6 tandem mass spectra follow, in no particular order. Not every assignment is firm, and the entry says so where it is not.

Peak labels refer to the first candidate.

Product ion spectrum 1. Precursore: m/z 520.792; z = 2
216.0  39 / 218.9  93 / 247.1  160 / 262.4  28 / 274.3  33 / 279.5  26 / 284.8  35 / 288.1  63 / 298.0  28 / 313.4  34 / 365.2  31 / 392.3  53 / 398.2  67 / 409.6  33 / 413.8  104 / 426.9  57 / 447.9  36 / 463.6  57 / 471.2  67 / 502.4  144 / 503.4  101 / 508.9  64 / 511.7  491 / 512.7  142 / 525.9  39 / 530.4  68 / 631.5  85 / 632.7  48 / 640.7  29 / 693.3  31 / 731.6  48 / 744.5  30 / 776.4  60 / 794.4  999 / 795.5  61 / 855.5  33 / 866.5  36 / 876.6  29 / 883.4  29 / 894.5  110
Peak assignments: 530.4 y5, 631.5 y6, 794.4 y7, 247.1 b2, 894.5 b8, 392.3 b3-H2O, 876.6 b8-H2O, 866.5 a8, 511.7 parent-H2O++
Call: VFYTGQVVK - strong, 95%

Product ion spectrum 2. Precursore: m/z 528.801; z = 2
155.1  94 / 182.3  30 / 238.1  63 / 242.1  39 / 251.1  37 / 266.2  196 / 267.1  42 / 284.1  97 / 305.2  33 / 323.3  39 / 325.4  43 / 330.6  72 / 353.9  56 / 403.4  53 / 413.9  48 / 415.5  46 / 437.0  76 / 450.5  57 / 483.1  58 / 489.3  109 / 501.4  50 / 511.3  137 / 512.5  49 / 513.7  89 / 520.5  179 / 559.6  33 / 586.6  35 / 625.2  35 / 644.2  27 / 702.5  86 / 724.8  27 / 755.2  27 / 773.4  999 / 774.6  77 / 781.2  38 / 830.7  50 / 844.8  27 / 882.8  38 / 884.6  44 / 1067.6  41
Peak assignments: none
Call: no reliable match

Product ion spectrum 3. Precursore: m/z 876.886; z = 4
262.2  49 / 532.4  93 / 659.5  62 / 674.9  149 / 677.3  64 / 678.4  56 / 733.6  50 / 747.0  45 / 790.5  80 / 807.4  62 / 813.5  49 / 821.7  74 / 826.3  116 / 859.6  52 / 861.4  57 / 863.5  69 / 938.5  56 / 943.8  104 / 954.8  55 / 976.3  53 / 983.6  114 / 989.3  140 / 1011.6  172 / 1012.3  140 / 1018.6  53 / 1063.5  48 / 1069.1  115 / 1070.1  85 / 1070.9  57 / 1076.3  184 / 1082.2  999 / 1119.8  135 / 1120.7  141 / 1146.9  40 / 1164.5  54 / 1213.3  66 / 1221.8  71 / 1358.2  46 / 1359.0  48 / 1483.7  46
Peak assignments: 262.2 y2, 790.5 y6, 976.3 y8, 1063.5 y9, 532.4 y9++, 954.8 y17++, 1011.6 y19++, 674.9 y19+++, 1069.1 y20++, 747.0 y21+++, 813.5 y23+++, 1483.7 b13, 1221.8 b23++, 1358.2 b26++, 989.3 b28+++, 1082.2 b30+++, 943.8 b27+++ or y26+++, 1119.8 y21++ or y31+++
Call: FGTEELFKDEATDGGGDNKEGEDSSVIHYDDK - very strong, 98%

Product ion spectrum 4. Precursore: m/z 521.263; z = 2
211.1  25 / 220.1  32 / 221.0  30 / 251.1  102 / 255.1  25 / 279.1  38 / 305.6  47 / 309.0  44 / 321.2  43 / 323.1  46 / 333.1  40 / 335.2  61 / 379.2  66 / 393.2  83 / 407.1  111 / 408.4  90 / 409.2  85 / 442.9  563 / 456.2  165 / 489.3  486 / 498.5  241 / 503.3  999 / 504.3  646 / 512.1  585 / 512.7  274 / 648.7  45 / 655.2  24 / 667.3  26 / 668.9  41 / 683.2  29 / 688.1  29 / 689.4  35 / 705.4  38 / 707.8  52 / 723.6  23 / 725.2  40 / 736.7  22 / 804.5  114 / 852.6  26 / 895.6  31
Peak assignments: none
Call: none found

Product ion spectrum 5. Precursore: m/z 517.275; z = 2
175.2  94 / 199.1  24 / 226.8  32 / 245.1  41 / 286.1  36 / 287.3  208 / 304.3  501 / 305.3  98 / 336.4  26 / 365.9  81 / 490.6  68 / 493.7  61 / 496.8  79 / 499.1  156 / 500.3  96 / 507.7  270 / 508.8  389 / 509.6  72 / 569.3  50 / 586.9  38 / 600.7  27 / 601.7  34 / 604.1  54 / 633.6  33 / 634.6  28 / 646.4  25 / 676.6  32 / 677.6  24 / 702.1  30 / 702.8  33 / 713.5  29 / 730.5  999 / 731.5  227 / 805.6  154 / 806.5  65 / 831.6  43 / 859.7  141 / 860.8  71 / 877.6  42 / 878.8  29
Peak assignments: 175.2 y1, 859.7 b7, 831.6 a7, 287.3 b2-NH3 or y2-NH3, 304.3 y2 or b2, 365.9 y6++ or b6++, 730.5 y6 or b6, 508.8 parent-H2O++, 860.8 b7 isotope
Call: FRPSLEER - weak, 60%

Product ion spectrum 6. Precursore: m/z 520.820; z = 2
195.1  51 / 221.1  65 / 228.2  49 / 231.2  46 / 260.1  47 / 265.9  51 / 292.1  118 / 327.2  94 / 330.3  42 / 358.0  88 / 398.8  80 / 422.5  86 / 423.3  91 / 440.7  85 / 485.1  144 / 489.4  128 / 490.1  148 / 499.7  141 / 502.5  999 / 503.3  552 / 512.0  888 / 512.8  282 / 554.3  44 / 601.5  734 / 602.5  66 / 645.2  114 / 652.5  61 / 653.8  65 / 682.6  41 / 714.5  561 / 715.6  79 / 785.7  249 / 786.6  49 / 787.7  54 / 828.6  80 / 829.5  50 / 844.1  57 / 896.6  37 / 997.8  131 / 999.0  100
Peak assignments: none
Call: no peptide assigned

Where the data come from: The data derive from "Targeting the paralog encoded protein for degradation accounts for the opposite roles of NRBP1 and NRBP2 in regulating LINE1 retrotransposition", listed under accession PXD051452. The sample is from Homo sapiens. The study asks how the paralogous pseudokinases NRBP1 and NRBP2 regulate LINE1 retrotransposition. Endogenous NRBP1/2 was immunoprecipitated from MCF-7 cells with an antibody recognising both proteins and compared with a normal rabbit IgG control, in three replicates, to define the interactome. Digestion was done with trypsin. Fragments were measured at unit resolution, so match them within 0.5 m/z.